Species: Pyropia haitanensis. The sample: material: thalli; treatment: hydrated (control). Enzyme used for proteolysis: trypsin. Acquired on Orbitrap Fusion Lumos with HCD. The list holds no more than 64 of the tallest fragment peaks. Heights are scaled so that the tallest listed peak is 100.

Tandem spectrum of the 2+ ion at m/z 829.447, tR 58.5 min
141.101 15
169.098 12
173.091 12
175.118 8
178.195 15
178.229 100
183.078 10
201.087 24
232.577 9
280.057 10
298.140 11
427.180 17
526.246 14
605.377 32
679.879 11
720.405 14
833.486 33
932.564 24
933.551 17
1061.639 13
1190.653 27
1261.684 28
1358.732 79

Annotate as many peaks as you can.
175.118 -> y1 +R; 605.377 -> y5; 720.405 -> y6 +D; 833.486 -> y7 +I; 932.564 -> y8 +V; 1190.653 -> y10 +EE; 1261.684 -> y11 +A; 1358.732 -> y12 +P; 679.879 -> y12^2; 201.087 -> b2 +EA; 183.078 -> b2-18; 173.091 -> a2; 141.101 -> internal-PA-28; 169.098 -> internal-PA; 298.140 -> internal-PAE; 427.180 -> internal-PAEE

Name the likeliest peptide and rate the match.
EAVPAEEVIDFGLLR
ID confidence: 99%

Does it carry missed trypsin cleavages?
No, none.